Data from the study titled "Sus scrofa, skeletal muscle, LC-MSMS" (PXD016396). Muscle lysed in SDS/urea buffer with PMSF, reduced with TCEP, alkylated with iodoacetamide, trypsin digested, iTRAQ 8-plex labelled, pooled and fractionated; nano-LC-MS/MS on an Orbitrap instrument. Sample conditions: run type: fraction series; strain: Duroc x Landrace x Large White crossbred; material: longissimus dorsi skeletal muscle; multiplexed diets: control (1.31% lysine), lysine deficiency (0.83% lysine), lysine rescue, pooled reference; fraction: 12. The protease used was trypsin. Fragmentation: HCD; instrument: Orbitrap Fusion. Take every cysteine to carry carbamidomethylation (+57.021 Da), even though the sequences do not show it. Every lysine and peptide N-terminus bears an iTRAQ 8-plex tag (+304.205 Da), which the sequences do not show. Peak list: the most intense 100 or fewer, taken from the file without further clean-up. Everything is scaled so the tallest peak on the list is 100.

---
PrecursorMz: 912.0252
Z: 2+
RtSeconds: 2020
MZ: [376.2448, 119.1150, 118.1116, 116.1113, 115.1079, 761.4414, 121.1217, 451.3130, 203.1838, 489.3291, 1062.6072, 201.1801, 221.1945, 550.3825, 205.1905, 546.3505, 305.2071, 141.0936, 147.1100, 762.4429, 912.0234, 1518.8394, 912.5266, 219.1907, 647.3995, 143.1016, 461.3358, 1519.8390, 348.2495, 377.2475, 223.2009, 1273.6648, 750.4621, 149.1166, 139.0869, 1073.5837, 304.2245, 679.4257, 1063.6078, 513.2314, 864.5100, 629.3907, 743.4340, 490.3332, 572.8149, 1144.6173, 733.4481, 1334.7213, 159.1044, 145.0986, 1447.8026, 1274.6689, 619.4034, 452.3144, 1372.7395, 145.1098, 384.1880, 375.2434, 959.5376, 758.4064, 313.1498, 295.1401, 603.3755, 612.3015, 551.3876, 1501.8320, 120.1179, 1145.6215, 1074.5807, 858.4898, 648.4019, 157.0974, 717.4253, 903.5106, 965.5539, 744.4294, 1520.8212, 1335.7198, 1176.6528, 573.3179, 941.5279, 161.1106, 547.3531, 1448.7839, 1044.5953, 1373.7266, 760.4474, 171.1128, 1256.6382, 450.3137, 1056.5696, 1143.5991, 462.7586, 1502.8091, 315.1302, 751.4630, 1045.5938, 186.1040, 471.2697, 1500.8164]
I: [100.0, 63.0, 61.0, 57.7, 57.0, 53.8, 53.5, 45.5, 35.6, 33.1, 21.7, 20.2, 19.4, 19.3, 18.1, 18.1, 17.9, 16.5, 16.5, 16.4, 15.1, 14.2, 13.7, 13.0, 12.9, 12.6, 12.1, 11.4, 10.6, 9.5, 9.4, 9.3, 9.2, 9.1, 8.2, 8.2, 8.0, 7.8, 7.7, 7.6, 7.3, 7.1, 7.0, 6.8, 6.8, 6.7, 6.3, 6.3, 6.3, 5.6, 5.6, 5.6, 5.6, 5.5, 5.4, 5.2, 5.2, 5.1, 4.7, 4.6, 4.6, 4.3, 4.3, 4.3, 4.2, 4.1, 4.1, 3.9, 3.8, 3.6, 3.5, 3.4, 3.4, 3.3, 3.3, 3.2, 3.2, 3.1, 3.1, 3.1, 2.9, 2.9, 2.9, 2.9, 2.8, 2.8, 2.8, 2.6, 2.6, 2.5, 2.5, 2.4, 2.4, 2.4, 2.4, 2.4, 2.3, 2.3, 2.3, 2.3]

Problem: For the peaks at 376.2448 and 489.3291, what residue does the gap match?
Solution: Here the gap is 113.0843, a match for leucine or isoleucine (L/I) with its residue mass of 113.0841.

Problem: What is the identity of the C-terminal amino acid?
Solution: Lysine, i.e. K.

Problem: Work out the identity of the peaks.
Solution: 451.3130 (y1); 550.3825 (y2); 679.4257 (y3); 750.4621 (y4); 864.5100 (y5); 965.5539 (y6); 1062.6072 (y7); 1176.6528 (y8); 1334.7213 (y10); 1447.8026 (y11); 376.2448 (b1); 489.3291 (b2); 546.3505 (b3); 647.3995 (b4); 761.4414 (b5); 858.4898 (b6); 959.5376 (b7); 1073.5837 (b8); 1144.6173 (b9); 1273.6648 (b10); 1372.7395 (b11); 733.4481 (y4-NH3); 1044.5953 (y7-H2O); 629.3907 (b4-H2O); 743.4340 (b5-H2O); 941.5279 (b7-H2O); 1056.5696 (b8-NH3); 1256.6382 (b10-NH3); 348.2495 (a1); 461.3358 (a2); 619.4034 (a4); 1045.5938 (a8); 903.5106 (p-NH3(2+)); 912.0234 (p(2+)); 171.1128 (int. LG); 295.1401 (int. TNP-H2O); 313.1498 (int. TNP); 315.1302 (int. NAE); 384.1880 (int. PTNA); 513.2314 (int. PTNAE); 115.1079 (tag reporter); 116.1113 (tag reporter); 118.1116 (tag reporter); 119.1150 (tag reporter); 120.1179 (tag reporter); 121.1217 (tag reporter); 377.2475 (b1 M+1); 452.3144 (y1 M+1); 490.3332 (b2 M+1); 547.3531 (b3 M+1); 551.3876 (y2 M+1); 648.4019 (b4 M+1); 751.4630 (y4 M+1); 762.4429 (b5 M+1); 912.5266 (p(2+) M+1); 1063.6078 (y7 M+1); 1074.5807 (b8 M+1); 1145.6215 (b9 M+1); 1274.6689 (b10 M+1); 1335.7198 (y10 M+1)

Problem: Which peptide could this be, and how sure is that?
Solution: ALGTNPTNAEVK
Chance of being right: 99%
Alternatives: none

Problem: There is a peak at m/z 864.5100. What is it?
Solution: The signal at m/z 864.5100 is annotated y5: the last 5 residues (NAEVK), charge 1+.

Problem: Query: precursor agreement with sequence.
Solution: The calculated m/z equals 912.0278; accordingly, the error equals -2.8 ppm.